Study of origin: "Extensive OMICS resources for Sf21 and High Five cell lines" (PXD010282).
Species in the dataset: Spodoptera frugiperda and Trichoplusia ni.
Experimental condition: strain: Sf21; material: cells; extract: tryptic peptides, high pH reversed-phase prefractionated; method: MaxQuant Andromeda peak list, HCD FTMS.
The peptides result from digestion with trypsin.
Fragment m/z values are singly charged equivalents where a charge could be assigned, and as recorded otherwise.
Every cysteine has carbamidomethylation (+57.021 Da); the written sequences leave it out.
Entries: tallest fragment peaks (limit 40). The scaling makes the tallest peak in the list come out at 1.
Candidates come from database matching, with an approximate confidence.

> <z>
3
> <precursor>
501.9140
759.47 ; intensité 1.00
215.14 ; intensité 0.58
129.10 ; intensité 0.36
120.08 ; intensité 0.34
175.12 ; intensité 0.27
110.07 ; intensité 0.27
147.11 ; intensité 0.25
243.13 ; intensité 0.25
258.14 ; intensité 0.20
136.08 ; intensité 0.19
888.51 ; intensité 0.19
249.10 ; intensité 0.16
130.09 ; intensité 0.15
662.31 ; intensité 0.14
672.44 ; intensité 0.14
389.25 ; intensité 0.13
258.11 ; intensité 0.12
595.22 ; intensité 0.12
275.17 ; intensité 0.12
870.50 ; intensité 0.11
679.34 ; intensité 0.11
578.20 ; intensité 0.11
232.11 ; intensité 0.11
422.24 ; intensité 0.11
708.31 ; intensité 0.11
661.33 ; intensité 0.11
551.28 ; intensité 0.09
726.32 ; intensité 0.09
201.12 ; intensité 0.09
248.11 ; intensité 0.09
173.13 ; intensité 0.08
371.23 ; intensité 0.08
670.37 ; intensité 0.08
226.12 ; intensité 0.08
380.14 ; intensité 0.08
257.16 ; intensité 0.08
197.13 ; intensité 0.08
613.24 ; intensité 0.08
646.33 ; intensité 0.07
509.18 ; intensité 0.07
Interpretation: QHMESLVQEFQK, probability 0.99
Elemental formula: C65H102N18O21S | Calculated mass: 1502.7188 Da | Precursor mass error: +0.9 ppm | Intensity explained: 44% | Bonds covered: 7 of 11 | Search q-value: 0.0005 | Measured neutral mass: 1502.720 Da
Explained peaks:
- 147.11: y1
- 275.17: y2
- 422.24: y3
- 551.28: y4
- 679.34: y5
- 613.24: b5
- 726.32: b6
- 129.10: y1-H2O
- 130.09: y1-NH3
- 257.16: y2-H2O
- 258.14: y2-NH3
- 661.33: y5-H2O
- 662.31: y5-NH3
- 248.11: b2-H2O
- 249.10: b2-NH3
- 380.14: b3-NH3
- 509.18: b4-NH3
- 708.31: b6-H2O
- 110.07: Imm-H
- 120.08: Imm-F